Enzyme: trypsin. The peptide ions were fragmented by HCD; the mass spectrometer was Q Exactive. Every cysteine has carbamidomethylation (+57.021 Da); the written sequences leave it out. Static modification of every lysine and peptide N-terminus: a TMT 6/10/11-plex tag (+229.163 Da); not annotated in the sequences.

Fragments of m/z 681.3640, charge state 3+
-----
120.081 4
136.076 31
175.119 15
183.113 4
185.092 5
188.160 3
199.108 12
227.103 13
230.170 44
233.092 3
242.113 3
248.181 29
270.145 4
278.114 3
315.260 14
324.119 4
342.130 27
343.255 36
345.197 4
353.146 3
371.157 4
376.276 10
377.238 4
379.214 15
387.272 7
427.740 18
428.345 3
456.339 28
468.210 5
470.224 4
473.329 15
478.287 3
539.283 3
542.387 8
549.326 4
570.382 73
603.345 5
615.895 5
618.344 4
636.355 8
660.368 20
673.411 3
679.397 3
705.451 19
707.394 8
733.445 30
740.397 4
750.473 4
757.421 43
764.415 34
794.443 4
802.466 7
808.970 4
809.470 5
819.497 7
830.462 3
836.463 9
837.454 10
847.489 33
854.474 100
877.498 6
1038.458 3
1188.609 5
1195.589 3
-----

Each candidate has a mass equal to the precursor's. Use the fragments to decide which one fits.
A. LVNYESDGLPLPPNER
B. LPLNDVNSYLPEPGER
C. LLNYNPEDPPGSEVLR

Candidate C. Per candidate, the matched b and y ions number 2 for A, 2 for B and 15 for C.

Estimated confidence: 99%
Identified fragments: {"y8": 854.47, "b3": 570.38, "cleaved tag": 230.17, "y7": 757.42, "b1": 343.26, "b5": 847.49, "immonium Y": 136.08, "b4": 733.45, "b2": 456.34, "int. PED": 342.13, "y6": 660.37, "a4": 705.45, "y8²⁺": 427.74, "y7²⁺": 379.21, "y1": 175.12, "a1": 315.26, "int. PE": 227.10, "int. PE-CO": 199.11, "y8-NH3": 837.45, "y8-H2O": 836.46, "a3": 542.39, "a5": 819.50, "y3": 387.27, "int. PPGSE": 468.21, "y5": 603.35, "b8": 1188.61, "int. PGSE": 371.16, "y7-NH3": 740.40, "int. PED-H2O": 324.12, "int. PGSEV": 470.22, "b5-NH3": 830.46, "int. NY": 278.11, "a2": 428.35, "y11": 1195.59, "int. PGS": 242.11}